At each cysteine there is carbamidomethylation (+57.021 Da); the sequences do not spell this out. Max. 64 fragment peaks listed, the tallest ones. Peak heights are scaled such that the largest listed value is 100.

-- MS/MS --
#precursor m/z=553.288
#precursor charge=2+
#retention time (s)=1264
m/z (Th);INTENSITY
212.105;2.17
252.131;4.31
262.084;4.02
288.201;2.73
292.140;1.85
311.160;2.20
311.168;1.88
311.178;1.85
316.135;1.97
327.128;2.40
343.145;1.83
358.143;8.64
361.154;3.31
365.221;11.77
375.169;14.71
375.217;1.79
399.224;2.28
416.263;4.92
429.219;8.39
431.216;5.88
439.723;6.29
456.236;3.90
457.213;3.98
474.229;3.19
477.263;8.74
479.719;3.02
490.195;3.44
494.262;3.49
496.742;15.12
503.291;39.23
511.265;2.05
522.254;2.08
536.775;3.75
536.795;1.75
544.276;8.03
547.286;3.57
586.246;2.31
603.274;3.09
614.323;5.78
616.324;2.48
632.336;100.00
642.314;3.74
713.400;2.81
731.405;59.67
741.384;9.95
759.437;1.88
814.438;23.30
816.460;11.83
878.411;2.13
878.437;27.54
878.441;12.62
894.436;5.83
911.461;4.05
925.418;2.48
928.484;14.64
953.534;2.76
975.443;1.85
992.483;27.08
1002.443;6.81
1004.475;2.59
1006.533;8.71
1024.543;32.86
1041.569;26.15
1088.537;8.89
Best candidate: LNM[Oxidation]VESQIR - 99%
Mods: oxidation on M3; Molecular formula: C45H80N14O16S; Bonds covered: 7 of 8; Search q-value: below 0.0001; From protein: Protein-L-isoaspartate O-methyltransferase (CCNA_01378, A0A0H3C774); Organism: Caulobacter vibrioides
Matched peaks:
262.08 → NM[Oxidation] internal
288.20 → y2
311.17 → b3-CH4SO
358.14 → b3-NH3
361.15 → NM[Oxidation]V internal
375.17 → b3
416.26 → y3
431.22 → y7-NH3++
439.72 → y7++
456.24 → b4-H2O
457.21 → b4-NH3
474.23 → b4
490.20 → NM[Oxidation]VE internal
496.74 → y8++
503.29 → y4
544.28 → parent-H2O++
586.25 → b5-NH3
603.27 → b5
614.32 → y5-H2O
632.34 → y5
713.40 → y6-H2O
731.41 → y6
814.44 → y7-CH4SO
878.44 → y7
928.48 → y8-CH4SO
975.44 → y8-NH3
992.48 → y8

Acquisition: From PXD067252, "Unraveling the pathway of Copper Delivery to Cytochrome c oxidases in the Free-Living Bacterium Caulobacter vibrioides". The sample was taken from Caulobacter vibrioides NA1000. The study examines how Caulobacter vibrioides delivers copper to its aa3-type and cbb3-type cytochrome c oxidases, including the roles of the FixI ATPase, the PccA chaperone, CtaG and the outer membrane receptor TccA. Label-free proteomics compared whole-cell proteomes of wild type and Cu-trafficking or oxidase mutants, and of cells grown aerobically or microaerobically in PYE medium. Sample conditions: strain: NA1000; material: whole cells. Proteolysis: trypsin. What were the spectra measured on? timsTOF Pro.